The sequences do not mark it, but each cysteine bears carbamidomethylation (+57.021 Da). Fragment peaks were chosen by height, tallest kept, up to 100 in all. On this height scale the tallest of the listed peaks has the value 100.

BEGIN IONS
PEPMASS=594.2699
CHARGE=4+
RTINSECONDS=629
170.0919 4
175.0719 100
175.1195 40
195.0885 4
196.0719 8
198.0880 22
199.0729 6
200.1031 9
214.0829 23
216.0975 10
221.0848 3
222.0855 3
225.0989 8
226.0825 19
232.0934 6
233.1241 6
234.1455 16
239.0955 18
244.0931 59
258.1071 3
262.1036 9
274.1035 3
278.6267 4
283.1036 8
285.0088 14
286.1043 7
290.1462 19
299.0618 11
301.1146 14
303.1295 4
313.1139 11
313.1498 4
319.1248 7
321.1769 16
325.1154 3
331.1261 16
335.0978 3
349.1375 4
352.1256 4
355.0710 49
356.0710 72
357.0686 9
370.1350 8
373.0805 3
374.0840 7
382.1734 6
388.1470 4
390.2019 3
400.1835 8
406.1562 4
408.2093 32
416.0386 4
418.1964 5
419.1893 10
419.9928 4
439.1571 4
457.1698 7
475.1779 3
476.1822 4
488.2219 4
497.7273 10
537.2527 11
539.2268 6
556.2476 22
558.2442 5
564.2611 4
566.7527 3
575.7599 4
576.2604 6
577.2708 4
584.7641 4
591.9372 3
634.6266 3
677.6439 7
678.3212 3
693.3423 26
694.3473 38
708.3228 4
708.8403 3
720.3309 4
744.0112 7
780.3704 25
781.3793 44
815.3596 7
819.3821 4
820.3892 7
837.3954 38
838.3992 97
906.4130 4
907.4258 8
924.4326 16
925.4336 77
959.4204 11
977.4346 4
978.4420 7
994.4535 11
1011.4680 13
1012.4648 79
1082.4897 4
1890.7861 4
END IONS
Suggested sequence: GSAQEQSRDGSRHPTSHHEDR
Match confidence: highly likely, 90%
Intensity explained: 13%; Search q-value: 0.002; Source protein: Filaggrin (FLG, P20930); Taxon: Homo sapiens; Neutral mass: 2373.050 Da
Labelled peaks: 175.1195 = y1; 290.1462 = y2; 419.1893 = y3; 556.2476 = y4; 278.6267 = y4++; 978.4420 = y8; 558.2442 = y9++; 708.3228 = y12++; 591.9372 = y15+++; 634.6266 = y16+++; 677.6439 = y17+++; 720.3309 = y18+++; 744.0112 = y19+++; 216.0975 = b3; 959.4204 = b9; 539.2268 = y4-NH3; 198.0880 = b3-H2O

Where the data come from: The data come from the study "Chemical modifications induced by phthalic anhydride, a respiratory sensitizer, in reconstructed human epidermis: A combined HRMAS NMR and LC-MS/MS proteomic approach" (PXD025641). Organism of origin: Homo sapiens. Conditions of this sample: material: reconstructed human epidermis; treatment: phthalic anhydride (13C). The protease used was trypsin. Measured on Q Exactive HF.